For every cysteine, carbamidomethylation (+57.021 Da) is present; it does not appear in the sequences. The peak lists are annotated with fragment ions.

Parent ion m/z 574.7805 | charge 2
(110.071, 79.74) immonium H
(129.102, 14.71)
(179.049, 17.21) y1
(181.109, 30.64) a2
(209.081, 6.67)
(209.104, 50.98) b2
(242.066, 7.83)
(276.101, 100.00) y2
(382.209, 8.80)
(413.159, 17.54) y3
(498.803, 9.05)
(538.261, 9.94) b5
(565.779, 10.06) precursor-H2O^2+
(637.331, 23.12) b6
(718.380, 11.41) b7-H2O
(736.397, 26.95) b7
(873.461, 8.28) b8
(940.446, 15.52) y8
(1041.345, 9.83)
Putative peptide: HATEVVVHPC
Match probability: 0.99
Not ruled out: none found
Formula: C49H77N15O15S | Calculated mass: 1147.5444 Da | Matched intensity: 88% | Backbone bonds with an ion: 6 of 9 | Source protein: Alpha-ketoglutarate dehydrogenase subunit 4, mitochondrial (YMR31, P19955) | Protein's organism: Saccharomyces cerevisiae | Cleavage: one end was not made by the enzyme | Order not shown by the fragments: H1-A2, T3-V5

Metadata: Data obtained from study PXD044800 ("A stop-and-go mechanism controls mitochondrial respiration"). The sample derives from Saccharomyces cerevisiae. Sample conditions: material: mitochondria. The protease used was trypsin. The mass spectrometer used for acquisition was Orbitrap Exploris 480.